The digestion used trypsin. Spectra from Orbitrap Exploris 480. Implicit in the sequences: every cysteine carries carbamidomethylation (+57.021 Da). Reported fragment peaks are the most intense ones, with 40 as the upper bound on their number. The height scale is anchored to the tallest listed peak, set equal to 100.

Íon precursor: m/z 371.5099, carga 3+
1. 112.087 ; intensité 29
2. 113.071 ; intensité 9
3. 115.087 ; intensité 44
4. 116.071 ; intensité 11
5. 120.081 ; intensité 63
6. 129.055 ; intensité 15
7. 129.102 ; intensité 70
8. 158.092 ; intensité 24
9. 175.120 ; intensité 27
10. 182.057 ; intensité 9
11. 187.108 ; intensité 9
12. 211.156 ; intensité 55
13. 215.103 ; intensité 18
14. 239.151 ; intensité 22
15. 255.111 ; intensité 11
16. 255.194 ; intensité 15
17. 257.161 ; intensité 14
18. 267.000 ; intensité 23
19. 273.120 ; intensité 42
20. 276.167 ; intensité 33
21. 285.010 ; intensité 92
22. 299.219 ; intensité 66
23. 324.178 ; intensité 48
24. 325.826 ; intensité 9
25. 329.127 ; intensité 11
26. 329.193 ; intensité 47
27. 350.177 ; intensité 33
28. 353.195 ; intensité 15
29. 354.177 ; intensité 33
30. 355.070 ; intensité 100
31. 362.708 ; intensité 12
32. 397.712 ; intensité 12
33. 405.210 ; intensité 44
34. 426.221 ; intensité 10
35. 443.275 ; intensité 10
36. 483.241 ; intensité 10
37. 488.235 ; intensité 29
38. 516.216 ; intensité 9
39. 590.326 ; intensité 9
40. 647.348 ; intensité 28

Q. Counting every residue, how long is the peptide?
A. The peptide is 11 residues long.

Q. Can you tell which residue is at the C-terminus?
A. R, arginine.

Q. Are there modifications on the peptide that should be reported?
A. Yes: oxidation on M1.

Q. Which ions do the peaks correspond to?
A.
175.120  y1 +R
276.167  y2 +T
405.210  y3 +E
590.326  y5 +GK
647.348  y6 +G
324.178  y6(2+)
397.712  y7(2+) +F
426.221  y8(2+) +G
483.241  y10(2+) +GG
158.092  y1-NH3
255.111  b4-CH4SO
516.216  b7-CH4SO
350.177  precursor-CH4SO(3+)
112.087  R-NH3 immonium
120.081  F immonium

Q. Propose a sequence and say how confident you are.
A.
* M[Oxidation]GGGFGGKETR	very strong

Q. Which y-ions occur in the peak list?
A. y1, y2, y3, y5, y6, y7, y8 and y10.

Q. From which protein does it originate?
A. Xanthine dehydrogenase/oxidase (XDH, P47989), residues 795 to 805.